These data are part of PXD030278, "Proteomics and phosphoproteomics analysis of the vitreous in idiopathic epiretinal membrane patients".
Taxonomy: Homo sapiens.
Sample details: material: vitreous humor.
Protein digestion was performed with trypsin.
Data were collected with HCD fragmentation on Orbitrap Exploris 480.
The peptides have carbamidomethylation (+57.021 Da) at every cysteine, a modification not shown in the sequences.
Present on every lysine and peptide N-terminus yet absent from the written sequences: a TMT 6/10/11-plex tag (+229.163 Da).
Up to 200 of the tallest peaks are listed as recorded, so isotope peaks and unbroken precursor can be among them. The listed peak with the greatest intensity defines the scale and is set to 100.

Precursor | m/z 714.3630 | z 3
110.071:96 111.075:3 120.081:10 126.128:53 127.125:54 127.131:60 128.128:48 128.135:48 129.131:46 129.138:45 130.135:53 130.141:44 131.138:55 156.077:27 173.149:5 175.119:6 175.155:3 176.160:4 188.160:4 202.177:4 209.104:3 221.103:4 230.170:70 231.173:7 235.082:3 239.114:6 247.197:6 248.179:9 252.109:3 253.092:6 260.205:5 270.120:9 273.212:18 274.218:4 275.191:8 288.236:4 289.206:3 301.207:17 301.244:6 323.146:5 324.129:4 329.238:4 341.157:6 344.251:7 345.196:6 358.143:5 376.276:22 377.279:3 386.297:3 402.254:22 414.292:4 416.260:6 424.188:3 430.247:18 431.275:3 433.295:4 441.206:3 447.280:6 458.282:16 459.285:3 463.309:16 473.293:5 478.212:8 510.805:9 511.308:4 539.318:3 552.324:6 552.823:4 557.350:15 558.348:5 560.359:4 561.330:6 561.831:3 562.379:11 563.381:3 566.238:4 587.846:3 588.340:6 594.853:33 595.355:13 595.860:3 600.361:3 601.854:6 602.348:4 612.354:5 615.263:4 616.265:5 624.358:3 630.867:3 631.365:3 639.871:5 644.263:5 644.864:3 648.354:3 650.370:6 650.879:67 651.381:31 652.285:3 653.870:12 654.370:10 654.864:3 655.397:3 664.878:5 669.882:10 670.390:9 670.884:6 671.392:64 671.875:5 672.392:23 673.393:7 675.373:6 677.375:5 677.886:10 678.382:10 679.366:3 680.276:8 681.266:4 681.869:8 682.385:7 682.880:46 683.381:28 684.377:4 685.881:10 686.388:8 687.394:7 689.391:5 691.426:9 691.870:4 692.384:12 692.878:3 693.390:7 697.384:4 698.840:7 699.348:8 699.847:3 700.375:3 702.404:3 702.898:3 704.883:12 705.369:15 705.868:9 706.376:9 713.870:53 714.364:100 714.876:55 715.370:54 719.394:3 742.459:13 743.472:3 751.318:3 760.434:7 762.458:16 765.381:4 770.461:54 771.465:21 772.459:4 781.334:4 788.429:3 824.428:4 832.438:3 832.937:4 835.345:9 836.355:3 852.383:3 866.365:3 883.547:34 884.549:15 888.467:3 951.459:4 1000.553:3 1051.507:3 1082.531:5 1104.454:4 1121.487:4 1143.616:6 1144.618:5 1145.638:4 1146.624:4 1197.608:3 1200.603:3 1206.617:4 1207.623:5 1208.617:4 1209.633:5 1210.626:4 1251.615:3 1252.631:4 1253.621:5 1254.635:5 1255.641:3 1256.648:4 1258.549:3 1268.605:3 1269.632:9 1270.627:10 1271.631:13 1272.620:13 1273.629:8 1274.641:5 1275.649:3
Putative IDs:
1. VEVNVIHTANPMEHANH (confidence 99%)
Modified residues: only the fixed ones | Elemental formula: C89[13C]4H146N27[15N]O28S | Explained intensity: 50% | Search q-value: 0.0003 | From protein: Calsyntenin-1 (CLSTN1, O94985) | Taxon: Homo sapiens | Measured neutral mass: 2140.067 Da | Termini: one end was not made by the enzyme | Order not shown by the fragments: A9-N10, P11-E13
Fragment matches:
ion	m/z
immonium H	110.071
immonium H 13C	111.075
reporter	126.128
reporter	127.125
reporter	127.131
reporter	128.128
reporter	128.135
reporter	129.131
reporter	129.138
reporter	130.135
reporter	130.141
reporter	131.138
y1	156.077
whole tag	230.170
whole tag 13C	231.173
y2-H2O	252.109
y2-NH3	253.092
y2	270.120
a1	301.244
y3-H2O	323.146
y3-NH3	324.129
b1	329.238
y3	341.157
int(PME)	358.143
b2	458.282
b2 13C	459.285
y4	478.212
b7^2+	510.805
b7^2+ 13C	511.308
b8-H2O^2+	552.324
b8-H2O^2+ 13C	552.823
b3	557.350
b8^2+	561.330
b8^2+ 13C	561.831
int(PMEHA)	566.238
b9-H2O^2+	587.846
b9-NH3^2+	588.340
b10-H2O^2+	644.864
b10^2+	653.870
b10^2+ 13C	654.370
b4	671.392
b4 13C	672.392
b4 13C2	673.393
prec^3+	714.364
b5	770.461
b5 13C	771.465
b13^2+	832.438
b13^2+ 13C	832.937
y7	835.345
y7 13C	836.355
b6	883.547
b6 13C	884.549
y10-NH3	1104.454
y10	1121.487
y11	1258.549